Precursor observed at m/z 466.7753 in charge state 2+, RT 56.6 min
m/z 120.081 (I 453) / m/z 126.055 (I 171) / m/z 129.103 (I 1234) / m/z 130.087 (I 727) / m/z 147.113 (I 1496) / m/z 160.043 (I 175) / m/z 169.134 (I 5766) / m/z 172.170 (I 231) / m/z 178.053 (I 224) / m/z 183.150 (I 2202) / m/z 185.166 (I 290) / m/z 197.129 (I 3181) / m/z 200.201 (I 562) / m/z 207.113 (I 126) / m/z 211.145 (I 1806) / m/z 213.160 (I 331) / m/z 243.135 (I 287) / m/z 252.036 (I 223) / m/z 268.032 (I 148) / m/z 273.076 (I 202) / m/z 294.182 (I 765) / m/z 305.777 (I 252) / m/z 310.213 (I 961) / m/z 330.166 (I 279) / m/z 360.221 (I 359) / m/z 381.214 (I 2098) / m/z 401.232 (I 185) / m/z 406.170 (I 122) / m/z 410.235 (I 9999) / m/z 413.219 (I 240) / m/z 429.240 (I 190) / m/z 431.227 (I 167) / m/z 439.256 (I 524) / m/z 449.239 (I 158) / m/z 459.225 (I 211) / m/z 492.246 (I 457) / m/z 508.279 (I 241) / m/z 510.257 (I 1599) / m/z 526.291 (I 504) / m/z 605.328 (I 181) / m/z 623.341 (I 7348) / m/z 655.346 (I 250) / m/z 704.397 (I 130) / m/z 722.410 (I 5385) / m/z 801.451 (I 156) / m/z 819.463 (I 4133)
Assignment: LPVLESFK [firm]
Monoisotopic mass: 931.5379 Da; Mass error: -2.0 ppm; Explained intensity: 93%; Cleavages seen: 7 of 7; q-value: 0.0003; From protein: Apolipoprotein A-I (APOA1, P02647); Protein's organism: Homo sapiens; Precursor neutral mass: 931.536 Da; Termini: one end was not made by the enzyme
Labelled peaks: imm. F at 120.081; y1-H2O at 129.103; y1-NH3 at 130.087; y1 at 147.113; internal-PV-CO at 169.134; a2 at 183.150; internal-VL-CO at 185.166; internal-PV at 197.129; b2 at 211.145; internal-VL at 213.160; internal-LE at 243.135; y2 at 294.182; b3 at 310.213; internal-LES at 330.166; y3 at 381.214; y7-H2O²⁺ at 401.232; y7²⁺ at 410.235; internal-PVLE at 439.256; y4-H2O at 492.246; y4 at 510.257; internal-PVLES at 526.291; y5-H2O at 605.328; y5 at 623.341; y6-H2O at 704.397; y6 at 722.410; y7-H2O at 801.451; y7 at 819.463

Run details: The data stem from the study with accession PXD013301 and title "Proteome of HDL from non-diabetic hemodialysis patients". Species of origin: Homo sapiens. The study characterises the protein composition of HDL particles isolated from plasma of non-diabetic hemodialysis patients and compares it with HDL from healthy potential kidney donors. Label-free quantification identifies HDL proteins that are more or less abundant in hemodialysis patients. Experimental condition: material: HDL from plasma; clinical group: healthy control (potential kidney donor). Enzyme used for proteolysis: trypsin. Instrument of acquisition: Q Exactive.